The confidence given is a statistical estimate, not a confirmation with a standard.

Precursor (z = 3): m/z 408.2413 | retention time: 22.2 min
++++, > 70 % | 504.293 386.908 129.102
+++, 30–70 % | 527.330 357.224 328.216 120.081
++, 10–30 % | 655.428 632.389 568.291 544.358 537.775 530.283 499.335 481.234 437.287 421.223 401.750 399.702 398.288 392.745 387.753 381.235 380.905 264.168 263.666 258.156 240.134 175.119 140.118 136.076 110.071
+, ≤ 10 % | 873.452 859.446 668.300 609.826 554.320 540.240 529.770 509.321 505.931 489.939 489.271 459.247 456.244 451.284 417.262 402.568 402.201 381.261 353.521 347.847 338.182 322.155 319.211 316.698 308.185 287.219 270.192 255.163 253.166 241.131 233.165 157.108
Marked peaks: 175.119 is y1, 322.155 is y2, 421.223 is y3, 568.291 is y4, 270.192 is b2, 398.288 is b3, 527.330 is b4, 264.168 is b4++, 655.428 is b5, 328.216 is b5++, 401.750 is b6++, 451.284 is b7++, 157.108 is y1-H2O, 258.156 is y2-CH4SO, 357.224 is y3-CH4SO, 504.293 is y4-CH4SO, 632.389 is y5-CH4SO, 253.166 is b2-NH3, 381.261 is b3-NH3, 509.321 is b4-H2O, 255.163 is b4-H2O++, 319.211 is b5-H2O++, 392.745 is b6-H2O++, 499.335 is a4, 386.908 is prec-CH4SO+++, 402.568 is prec-NH3+++, 120.081 is immonium F
Candidate sequences: {"RLKEKFVM(+15.99)R": "firm"}
Mods: oxidation on M8
Formula: C54H95N17O13S
Error: +0.4 ppm
Bonds covered: 7 of 8
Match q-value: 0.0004
Another precursor seems to contribute: FIRHQSDRY, charge 3, m/z 407.88; its peaks: 338.182 is y2, 417.262 is b3, 540.240 is y4, 554.320 is b4, 668.300 is y5

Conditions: The sample comes from Homo sapiens. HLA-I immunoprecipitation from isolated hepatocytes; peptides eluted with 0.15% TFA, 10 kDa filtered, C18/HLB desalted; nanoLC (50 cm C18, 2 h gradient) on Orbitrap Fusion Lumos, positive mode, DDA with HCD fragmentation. Experimental condition: extract: HLA-I bound peptides (immunoprecipitation). Which protease was used? None; the peptides were measured undigested. Spectra from Orbitrap Fusion Lumos, fragmentation method HCD.